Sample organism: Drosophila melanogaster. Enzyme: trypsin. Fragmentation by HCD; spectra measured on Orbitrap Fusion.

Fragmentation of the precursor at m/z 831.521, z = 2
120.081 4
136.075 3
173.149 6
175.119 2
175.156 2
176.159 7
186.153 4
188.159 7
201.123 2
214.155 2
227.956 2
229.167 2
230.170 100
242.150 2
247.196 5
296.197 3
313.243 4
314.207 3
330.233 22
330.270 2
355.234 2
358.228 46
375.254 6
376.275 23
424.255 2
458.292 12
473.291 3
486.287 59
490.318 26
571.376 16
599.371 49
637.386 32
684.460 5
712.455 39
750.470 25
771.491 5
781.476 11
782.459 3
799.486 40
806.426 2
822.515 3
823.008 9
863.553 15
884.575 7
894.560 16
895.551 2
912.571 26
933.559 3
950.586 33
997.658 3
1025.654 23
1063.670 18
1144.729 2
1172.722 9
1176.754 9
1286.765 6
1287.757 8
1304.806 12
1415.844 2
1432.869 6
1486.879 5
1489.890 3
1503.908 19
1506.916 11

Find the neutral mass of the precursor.
The neutral mass is 1661.027 Da, from (m/z − 1.00728) × 2.

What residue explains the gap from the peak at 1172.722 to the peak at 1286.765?
Peak-to-peak difference 114.043; matches asparagine (N), residue mass 114.043.

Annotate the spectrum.
y1 376.275 | y2 490.318 | y3 637.386 | y4 750.470 | y5 863.553 | y6 950.586 | y7 1063.670 | y8 1176.754 | y9 1304.806 | b1 358.228 | b2 486.287 | b3 599.371 | b4 712.455 | b5 799.486 | b6 912.571 | b7 1025.654 | b8 1172.722 | b9 1286.765 | y2-NH3 473.291 | y6-NH3 933.559 | b5-H2O 781.476 | b5-NH3 782.459 | b6-H2O 894.560 | b6-NH3 895.551 | a1 330.233 | a2 458.292 | a3 571.376 | a4 684.460 | a5 771.491 | a6 884.575 | a7 997.658 | a8 1144.729 | p-H2O++ 822.515 | p-NH3++ 823.008 | int LS 201.123 | int QL-CO 214.155 | int QL 242.150 | int LLS-H2O 296.197 | int LLS 314.207 | int QLL 355.234 | immonium F 120.081 | cleaved tag 230.170 | b9 M+1 1287.757

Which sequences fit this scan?
* (+229.16)-QQLLSLLFNK(+229.16) [99%]

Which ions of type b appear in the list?
b1, b2, b3, b4, b5, b6, b7, b8 and b9.